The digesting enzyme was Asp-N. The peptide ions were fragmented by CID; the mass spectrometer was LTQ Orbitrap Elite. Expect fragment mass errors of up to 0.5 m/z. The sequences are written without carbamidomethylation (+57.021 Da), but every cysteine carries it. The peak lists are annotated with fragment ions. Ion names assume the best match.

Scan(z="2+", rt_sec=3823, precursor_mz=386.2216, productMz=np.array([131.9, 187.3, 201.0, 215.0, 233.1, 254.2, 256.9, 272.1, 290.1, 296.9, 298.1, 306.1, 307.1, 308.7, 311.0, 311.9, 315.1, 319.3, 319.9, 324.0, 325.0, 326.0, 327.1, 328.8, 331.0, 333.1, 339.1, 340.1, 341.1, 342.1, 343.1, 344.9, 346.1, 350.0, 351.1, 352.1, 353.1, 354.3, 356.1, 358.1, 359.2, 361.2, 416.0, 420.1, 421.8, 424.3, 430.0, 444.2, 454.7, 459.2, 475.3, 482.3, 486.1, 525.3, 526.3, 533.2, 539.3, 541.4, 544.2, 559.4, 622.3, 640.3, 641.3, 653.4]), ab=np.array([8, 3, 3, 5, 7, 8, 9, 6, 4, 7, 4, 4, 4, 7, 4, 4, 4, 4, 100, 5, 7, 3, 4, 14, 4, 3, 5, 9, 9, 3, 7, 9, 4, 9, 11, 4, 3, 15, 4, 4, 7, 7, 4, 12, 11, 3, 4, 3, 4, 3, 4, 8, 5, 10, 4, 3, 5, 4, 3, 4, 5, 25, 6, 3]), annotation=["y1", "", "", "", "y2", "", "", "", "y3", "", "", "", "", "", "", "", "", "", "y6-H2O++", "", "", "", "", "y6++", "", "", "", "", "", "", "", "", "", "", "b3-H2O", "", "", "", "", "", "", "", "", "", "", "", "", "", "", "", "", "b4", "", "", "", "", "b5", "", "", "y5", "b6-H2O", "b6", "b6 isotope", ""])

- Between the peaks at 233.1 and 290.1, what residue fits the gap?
  Taking the difference yields 57.0, in agreement with glycine (G), residue mass 57.0.

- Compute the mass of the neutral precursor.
  Using (m/z − 1.00728) × 2, the mass is 770.429 Da.

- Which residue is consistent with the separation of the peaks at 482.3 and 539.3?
  The match is glycine (G): gap 57.0, residue mass 57.0.

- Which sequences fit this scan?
  DPRLGTI
Match confidence: confident
Close rivals: n/a

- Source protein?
  DNA-directed RNA polymerase II subunit rpb1 (rpb1, P36594), residues 57 to 63.

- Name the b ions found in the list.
  b4, b5 and b6.